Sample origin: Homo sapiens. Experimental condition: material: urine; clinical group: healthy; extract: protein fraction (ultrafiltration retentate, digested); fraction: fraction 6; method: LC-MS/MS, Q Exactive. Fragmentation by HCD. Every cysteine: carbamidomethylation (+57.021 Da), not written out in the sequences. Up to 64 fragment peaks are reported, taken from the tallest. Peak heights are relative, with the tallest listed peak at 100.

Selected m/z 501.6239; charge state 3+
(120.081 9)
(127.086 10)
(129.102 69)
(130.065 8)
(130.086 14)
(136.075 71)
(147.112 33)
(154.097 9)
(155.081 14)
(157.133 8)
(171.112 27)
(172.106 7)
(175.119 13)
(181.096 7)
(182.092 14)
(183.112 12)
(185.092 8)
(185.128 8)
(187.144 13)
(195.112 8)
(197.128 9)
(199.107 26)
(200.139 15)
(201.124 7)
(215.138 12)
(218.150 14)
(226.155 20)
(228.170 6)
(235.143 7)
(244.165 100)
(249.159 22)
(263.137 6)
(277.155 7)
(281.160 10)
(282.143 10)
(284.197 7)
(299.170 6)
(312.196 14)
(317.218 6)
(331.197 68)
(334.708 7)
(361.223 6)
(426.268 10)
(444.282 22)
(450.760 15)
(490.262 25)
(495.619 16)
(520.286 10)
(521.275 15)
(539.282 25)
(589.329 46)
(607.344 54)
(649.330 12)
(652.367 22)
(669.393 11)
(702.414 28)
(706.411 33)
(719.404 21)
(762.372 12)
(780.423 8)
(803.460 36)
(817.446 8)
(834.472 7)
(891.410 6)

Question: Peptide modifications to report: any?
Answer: No.

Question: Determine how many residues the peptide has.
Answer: The peptide has 13 residues.

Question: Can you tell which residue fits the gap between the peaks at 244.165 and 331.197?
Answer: Spacing 87.032 -> serine (S), residue mass 87.032.

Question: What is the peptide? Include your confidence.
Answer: {"QAVKELQVYISPK": "99%"}

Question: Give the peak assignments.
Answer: 129.10 y1-H2O+ | 130.09 y1-NH3+ | 136.08 imm. Y | 147.11 y1+ | 171.11 internal AV | 172.11 a2+ | 182.09 b2-H2O+ | 183.11 internal IS-H2O | 185.09 internal SP | 201.12 internal IS | 226.16 y2-H2O+ | 228.17 internal VK | 235.14 internal VY-CO | 244.17 y2+ | 249.16 internal YI-CO | 263.14 internal VY | 277.16 internal YI | 281.16 b3-H2O+ | 282.14 b3-NH3+ | 299.17 b3+ | 331.20 y3+ | 426.27 y4-H2O+ | 444.28 y4+ | 495.62 precursor-H2O+++ | 539.28 b5-NH3+ | 589.33 y5-H2O+ | 607.34 y5+ | 652.37 b6-NH3+ | 669.39 b6+ | 706.41 y6+ | 780.42 b7-NH3+ | 817.45 y7-NH3+ | 834.47 y7+

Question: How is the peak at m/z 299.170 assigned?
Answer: The peak at m/z 299.170 comes from b3+, that is, the first 3 residues (QAV), charge 1+.

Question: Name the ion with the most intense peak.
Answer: It is y2+ at m/z 244.165: the last 2 residues (PK), charge 1+.